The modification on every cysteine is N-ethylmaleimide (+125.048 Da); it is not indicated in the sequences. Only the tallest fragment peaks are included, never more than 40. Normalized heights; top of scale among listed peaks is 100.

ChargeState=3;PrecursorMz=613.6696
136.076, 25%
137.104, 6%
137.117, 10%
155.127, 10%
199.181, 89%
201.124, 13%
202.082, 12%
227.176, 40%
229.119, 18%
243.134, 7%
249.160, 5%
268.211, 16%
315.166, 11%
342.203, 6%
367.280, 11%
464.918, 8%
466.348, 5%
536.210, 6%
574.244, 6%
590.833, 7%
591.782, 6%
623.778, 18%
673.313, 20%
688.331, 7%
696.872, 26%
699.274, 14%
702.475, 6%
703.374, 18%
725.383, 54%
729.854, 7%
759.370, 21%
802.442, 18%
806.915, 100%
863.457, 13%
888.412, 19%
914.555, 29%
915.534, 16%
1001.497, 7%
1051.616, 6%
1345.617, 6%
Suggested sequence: LLYGPDEHPDHVVVIK(+8.01)
How sure: firm
PTMs: a heavy SILAC label on K16
Chemical formula: C79[13C]6H131N19[15N]2O24
Share of listed intensity explained: 62%
Taxon: Drosophila melanogaster
Precursor neutral mass: 1837.987 Da
Residues whose order the peaks leave open: P5-D6, P9-D10, H11-V12
What each peak is:
ion	m/z
immonium Y	136.08
y1-H2O	137.12
y1	155.13
a2	199.18
b2	227.18
y2	268.21
y3	367.28
y4	466.35
y10++	590.83
y12++	696.87
y6	702.48
y13++	725.38
y14++	806.92
y15++	863.46
y8	914.56
y9	1051.62

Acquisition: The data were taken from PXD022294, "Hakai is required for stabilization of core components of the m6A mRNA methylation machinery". The sample derives from Drosophila melanogaster. The proteins underwent trypsin digestion. Instrument: Q Exactive Plus (fragmentation by HCD).